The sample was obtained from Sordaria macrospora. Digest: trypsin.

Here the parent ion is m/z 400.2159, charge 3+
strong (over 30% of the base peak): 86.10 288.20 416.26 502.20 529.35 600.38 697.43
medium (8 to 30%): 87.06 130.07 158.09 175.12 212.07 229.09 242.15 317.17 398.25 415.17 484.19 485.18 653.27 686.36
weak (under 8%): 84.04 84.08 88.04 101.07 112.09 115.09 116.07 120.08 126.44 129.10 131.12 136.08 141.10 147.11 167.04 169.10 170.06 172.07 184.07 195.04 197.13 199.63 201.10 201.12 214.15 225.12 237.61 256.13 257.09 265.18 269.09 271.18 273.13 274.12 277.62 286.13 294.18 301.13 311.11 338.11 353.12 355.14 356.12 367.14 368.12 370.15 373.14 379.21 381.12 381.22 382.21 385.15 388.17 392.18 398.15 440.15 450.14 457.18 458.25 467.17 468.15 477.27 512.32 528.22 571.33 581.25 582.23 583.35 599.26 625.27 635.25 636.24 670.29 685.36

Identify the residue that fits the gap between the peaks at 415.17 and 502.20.
Gap of 87.03 observed, consistent with residue mass 87.03 for serine (S).

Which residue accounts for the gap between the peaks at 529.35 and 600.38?
The gap is 71.03, which matches alanine (A), residue mass 71.04.

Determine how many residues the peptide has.
Its length is 10 residues.

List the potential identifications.
* NNWSPALQIR, 0.99

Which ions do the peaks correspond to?
ion	m/z
imm. Q-17	84.04
imm. L/I	86.10
a1	87.06
imm. Q	101.07
imm. R-17	112.09
int(PA-28)	141.10
y1-17	158.09
int(PA)	169.10
y1	175.12
a2	201.10
b2-17	212.07
int(LQ-28)	214.15
b2	229.09
int(LQ)	242.15
int(SPA)	256.13
y4(2+)	265.18
y2-17	271.18
int(NW-28)	273.13
int(WS)	274.12
y2	288.20
int(NW)	301.13
b3-17	398.15
y3-18	398.25
b3	415.17
y3	416.26
b4-18	484.19
b4-17	485.18
b4	502.20
y4-17	512.32
y4	529.35
b5-18	581.25
b5-17	582.23
b5	599.26
y5	600.38
b6-17	653.27
b6	670.29
y6	697.43

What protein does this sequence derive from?
E2 ubiquitin-conjugating enzyme (SMACR_05013, A0A8S9A2P7), residues 92 to 101.

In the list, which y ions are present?
y1, y2, y3, y4, y5 and y6.